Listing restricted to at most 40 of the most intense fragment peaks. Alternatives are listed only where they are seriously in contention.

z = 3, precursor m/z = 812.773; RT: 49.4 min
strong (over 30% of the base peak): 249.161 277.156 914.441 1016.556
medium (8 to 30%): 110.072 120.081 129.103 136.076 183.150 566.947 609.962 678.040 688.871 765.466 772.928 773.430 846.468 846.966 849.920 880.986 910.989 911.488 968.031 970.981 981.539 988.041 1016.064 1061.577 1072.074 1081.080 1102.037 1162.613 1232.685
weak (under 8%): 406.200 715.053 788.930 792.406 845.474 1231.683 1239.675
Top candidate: LYEPIEFALEHLTDKLTFTR (confidence 0.90)
Mods: none; Theoretical neutral mass: 2435.2737 Da; Protein match: D-lactate dehydrogenase (cytochrome) (DVU_0253, Q72FG1); Species: Nitratidesulfovibrio vulgaris; Observed mass: 2435.297 Da; Order taken from the database: L1-Y2, P4-I5, A8-E10, H11-L12, T13-D14, K15-F18, T19-R20
Fragment matches: 110.072 -> H immonium, 120.081 -> F immonium, 136.076 -> Y immonium, 249.161 -> a2, 277.156 -> b2, 406.200 -> b3, 765.466 -> y6, 772.928 -> y13++, 773.430 -> y13++ iso1, 846.468 -> y14++, 846.966 -> y14++ iso1, 910.989 -> y15++, 981.539 -> y8, 1016.064 -> y17++, 1072.074 -> b18-H2O++, 1081.080 -> b18++, 1231.683 -> y10, 1232.685 -> y10 iso1

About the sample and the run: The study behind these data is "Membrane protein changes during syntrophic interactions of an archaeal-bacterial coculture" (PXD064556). The study's record names Nitratidesulfovibrio vulgaris str. Hildenborough and Methanococcus maripaludis S2. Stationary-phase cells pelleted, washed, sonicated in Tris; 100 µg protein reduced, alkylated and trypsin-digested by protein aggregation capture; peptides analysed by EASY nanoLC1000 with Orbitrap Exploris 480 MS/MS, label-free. Conditions of this sample: material: whole cells; medium: CCMA medium, anaerobic, 37 °C; time: stationary phase. enzyme=trypsin. Instrument used: Orbitrap Exploris 480. Fragmentation used: HCD.